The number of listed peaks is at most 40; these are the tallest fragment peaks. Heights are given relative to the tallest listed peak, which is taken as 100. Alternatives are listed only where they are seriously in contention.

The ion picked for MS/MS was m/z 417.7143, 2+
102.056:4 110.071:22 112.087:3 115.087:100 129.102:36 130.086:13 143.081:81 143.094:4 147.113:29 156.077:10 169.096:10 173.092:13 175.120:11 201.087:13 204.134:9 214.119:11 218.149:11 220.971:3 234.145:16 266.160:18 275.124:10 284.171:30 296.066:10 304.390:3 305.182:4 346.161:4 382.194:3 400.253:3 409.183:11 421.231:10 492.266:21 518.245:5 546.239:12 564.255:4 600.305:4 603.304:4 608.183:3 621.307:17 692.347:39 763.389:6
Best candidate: AAAEAHHK
P(correct): 99%
Runners-up: nothing close
Mods: none; Calculated mass: 833.4144 Da; Precursor mass error: -0.4 ppm; Bonds covered: 7 of 7; Source protein: Peridinin-chlorophyll a-binding protein (PCP, A0A2U8YM09); Precursor neutral mass: 833.414 Da
Marked peaks: 102.056 (imm. E), 110.071 (imm. H), 115.087 (a2), 129.102 (y1-H2O), 130.086 (y1-NH3), 143.081 (b2), 147.113 (y1), 173.092 (int AE-CO), 201.087 (int AE), 214.119 (b3), 266.160 (y2-H2O), 275.124 (int HH), 284.171 (y2), 346.161 (int AHH), 382.194 (y7 2+), 409.183 (int AEAH), 421.231 (y3), 492.266 (y4), 603.304 (y5-H2O), 621.307 (y5), 692.347 (y6), 763.389 (y7)

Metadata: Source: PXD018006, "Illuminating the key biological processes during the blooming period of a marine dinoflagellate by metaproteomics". Origin (species): Prorocentrum donghaiense. Metaproteomic comparison of field-collected cells of the bloom-forming marine dinoflagellate Prorocentrum donghaiense at non-bloom, mid-bloom and late-bloom stages, asking how high biomass growth is sustained under low CO2 and inorganic nutrients. The deposited runs appear to be high-pH fractions of peptide samples. Conditions of this sample: material: cells (field phytoplankton); setting: coastal sea, dinoflagellate bloom area; extract: tryptic peptides, high-pH reversed-phase fraction. Protein cleavage by trypsin. Instrument and fragmentation method: Q Exactive HF, HCD.